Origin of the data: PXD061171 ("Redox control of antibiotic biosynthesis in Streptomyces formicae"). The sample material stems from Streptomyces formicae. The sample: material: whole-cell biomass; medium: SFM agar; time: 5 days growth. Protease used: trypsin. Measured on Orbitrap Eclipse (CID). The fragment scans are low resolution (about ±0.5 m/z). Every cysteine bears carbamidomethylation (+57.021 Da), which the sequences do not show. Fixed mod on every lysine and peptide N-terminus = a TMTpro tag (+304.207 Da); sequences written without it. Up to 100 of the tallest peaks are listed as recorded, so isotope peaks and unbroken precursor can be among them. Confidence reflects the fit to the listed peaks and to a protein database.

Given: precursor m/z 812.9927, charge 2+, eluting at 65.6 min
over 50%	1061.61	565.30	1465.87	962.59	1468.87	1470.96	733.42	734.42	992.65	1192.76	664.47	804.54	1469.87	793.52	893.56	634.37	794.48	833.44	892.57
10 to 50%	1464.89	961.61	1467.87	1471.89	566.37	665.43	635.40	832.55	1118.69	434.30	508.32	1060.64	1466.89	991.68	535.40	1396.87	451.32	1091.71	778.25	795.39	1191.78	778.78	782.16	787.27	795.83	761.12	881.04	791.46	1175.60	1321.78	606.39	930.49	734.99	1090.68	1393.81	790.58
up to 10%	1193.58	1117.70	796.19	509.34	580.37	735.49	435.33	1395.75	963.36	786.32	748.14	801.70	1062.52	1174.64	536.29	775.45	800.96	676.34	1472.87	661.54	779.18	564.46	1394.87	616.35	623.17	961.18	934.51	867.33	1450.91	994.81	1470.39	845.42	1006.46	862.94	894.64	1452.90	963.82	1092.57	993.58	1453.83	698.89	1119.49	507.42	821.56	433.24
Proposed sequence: ETVVVEVGGK
Posterior probability: 99%
Mods: only the fixed ones
Theoretical neutral mass: 1623.9693 Da
Mass error: +1.0 ppm
Share of listed intensity explained: 32%
Measured neutral mass: 1623.971 Da
Order taken from the database: none
Peak identities:
y1	451.32
y2	508.32
y3	565.30
y4	664.47
y5	793.52
y6	892.57
y7	991.68
y8	1090.68
y9	1191.78
b1	434.30
b2	535.40
b3	634.37
b4	733.42
b5	832.55
b6	961.61
b7	1060.64
b8	1117.70
y1-H2O	433.24
y5-H2O	775.45
b3-H2O	616.35
a2	507.42
a3	606.39
b1+i	435.33
y2+i	509.34
b2+i	536.29
y3+i	566.37